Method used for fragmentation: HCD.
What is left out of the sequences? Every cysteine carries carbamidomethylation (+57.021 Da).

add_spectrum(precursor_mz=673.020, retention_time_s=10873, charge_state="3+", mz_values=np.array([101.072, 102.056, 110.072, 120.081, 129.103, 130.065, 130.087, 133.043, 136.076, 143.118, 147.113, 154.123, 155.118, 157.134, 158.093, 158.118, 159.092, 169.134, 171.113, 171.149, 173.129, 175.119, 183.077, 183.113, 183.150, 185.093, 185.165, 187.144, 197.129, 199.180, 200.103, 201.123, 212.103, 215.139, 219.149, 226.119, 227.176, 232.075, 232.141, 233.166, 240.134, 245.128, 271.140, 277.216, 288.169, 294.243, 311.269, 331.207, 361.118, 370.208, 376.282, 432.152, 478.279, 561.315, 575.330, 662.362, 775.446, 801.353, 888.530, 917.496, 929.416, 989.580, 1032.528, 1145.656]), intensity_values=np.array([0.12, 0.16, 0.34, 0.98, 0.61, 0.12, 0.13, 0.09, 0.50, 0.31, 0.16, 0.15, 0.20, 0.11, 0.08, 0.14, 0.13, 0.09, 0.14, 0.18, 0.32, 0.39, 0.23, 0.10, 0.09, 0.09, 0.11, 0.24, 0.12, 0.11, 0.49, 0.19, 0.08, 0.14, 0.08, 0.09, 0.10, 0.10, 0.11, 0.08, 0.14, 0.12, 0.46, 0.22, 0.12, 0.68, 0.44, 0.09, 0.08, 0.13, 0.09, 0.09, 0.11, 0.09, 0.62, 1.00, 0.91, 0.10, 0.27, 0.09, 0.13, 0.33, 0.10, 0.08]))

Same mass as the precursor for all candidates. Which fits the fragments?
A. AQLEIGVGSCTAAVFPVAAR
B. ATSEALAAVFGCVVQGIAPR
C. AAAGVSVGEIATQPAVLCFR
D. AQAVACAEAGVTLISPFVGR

Best fit: D
Matched b and y ions by option: 2 for A, 1 for B, 3 for C and 15 for D.

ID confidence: confident, 99%
Peak annotations: immonium Q at 101.07, immonium E at 102.06, immonium F at 120.08, immonium C(cam) at 133.04, int AV-CO at 143.12, y1-NH3 at 158.09, int AV at 171.11, int VT-CO at 173.13, y1 at 175.12, b2-NH3 at 183.08, int VT-H2O at 183.11, int SP at 185.09, int TL-CO at 187.14, int TL-H2O at 197.13, int LI-CO at 199.18, b2 at 200.10, int VT at 201.12, int TL at 215.14, int LI at 227.18, int AC at 232.08, y2 at 232.14, int PF at 245.13, b3 at 271.14, y5 2+ at 288.17, y3 at 331.21, int CAE at 361.12, b4 at 370.21, int ACAE at 432.15, y4 at 478.28, y5 at 575.33, y6 at 662.36, y7 at 775.45, b8 at 801.35, y8 at 888.53, b10 at 929.42, y9 at 989.58